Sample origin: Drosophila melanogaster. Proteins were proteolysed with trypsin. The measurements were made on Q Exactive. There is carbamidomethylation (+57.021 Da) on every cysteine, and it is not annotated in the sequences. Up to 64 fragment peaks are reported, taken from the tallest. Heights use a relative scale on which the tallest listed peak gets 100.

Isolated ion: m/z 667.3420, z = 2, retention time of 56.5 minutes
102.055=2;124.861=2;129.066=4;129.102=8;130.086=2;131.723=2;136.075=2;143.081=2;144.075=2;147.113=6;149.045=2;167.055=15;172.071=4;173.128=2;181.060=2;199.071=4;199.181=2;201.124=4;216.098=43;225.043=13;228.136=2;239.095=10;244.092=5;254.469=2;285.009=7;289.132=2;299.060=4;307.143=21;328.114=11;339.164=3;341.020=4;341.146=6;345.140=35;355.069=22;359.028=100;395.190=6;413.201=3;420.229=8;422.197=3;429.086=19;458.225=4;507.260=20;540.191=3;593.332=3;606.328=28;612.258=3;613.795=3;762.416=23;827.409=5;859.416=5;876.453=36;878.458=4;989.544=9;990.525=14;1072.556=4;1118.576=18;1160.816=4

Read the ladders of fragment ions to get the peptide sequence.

The precursor sits at m/z 667.3420 with charge 2+, so the neutral mass is 1332.669 Da.

From the C-terminus, the y series, with water plus one proton (19.018) as its origin:
y1 147.113: +128.095 = K
y2 307.143: +160.030 = C(+57.02)
y3 420.229: +113.086 = L/I
y4 507.260: +87.031 = S
y5 606.328: +99.068 = V
y? 762.416: +156.088 = a gap that may be R, or G + V (this step gives no order)
y? 876.453: +114.037 = N
y? 989.544: +113.091 = L/I
y? 1118.576: +129.032 = E
Taking the last y ion from MH+ leaves 215.10 = a gap that may be N + T, or Q + S (this step gives no order)

b-ion series, N-terminus onward, starting at 1.007 (a proton):
b2 216.098: +215.091 = a gap that may be N + T, or Q + S (this step gives no order)
b3 345.140: +129.042 = E
b4 458.225: +113.085 = L/I

Together the steps give [215.091]ELN[156.088]VSLCK, with each open stretch written as its mass. L stands for leucine or isoleucine, which have the same mass.

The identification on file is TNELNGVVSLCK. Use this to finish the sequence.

The gap of 215.091 is TN, calculated 215.091.
The gap of 156.088 is GV, calculated 156.090.
Peptide mass: 1332.671 Da (calculated).

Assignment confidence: 99%
Ions assigned: 102.055 immonium E | 129.102 y1-18 | 130.086 y1-17 | 144.075 int NG-28 | 147.113 y1 | 172.071 int NG | 173.128 int SL-28 | 199.071 b2-17 | 201.124 int SL | 216.098 b2 | 228.136 int LN | 244.092 int NE | 289.132 y2-18 | 307.143 y2 | 328.114 b3-17 | 345.140 b3 | 420.229 y3 | 458.225 b4 | 507.260 y4 | 606.328 y5 | 612.258 b6-17 | 762.416 y7 | 876.453 y8 | 989.544 y9 | 1118.576 y10